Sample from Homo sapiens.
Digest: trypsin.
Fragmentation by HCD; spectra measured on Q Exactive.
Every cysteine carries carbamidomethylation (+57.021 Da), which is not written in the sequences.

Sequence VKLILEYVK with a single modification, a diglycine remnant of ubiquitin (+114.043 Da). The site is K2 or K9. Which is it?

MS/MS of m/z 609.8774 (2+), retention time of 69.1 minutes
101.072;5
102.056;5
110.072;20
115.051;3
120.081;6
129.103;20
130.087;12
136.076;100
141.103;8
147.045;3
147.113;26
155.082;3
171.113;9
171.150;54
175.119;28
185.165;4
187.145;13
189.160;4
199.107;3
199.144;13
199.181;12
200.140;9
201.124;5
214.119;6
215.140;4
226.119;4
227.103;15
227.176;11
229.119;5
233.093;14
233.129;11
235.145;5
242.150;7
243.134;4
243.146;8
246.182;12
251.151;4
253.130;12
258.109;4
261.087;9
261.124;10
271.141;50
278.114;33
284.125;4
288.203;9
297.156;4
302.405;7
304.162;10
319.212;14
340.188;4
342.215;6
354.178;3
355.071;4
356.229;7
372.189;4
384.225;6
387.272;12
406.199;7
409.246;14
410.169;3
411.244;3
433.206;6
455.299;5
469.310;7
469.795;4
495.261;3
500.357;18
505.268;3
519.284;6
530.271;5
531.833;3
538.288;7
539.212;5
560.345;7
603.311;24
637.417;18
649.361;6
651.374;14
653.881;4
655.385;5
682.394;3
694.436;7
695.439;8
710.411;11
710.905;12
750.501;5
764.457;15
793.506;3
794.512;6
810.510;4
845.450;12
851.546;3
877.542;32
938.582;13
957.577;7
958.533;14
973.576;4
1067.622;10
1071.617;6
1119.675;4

The observation of y1 at 147.113, y6 at 764.457 and y7 at 877.542 is consistent with K2 and inconsistent with K9. The modification is on K2: VK[+114.0429]LILEYVK.

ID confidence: confident
Peak labels:
imm Y 136.076
y7 877.542
y1 147.113
y1-H2O 129.103
y6 764.457
y3 409.246
y5 651.374
y2 246.182
y1-NH3 130.087
y8(2+) 560.345
y4 538.288
int LEY 406.199
int ILEY 519.284
b2 342.215
b3 455.299
imm E 102.056
b7 973.576
b6 810.510
y8 1119.675
int LEYV 505.268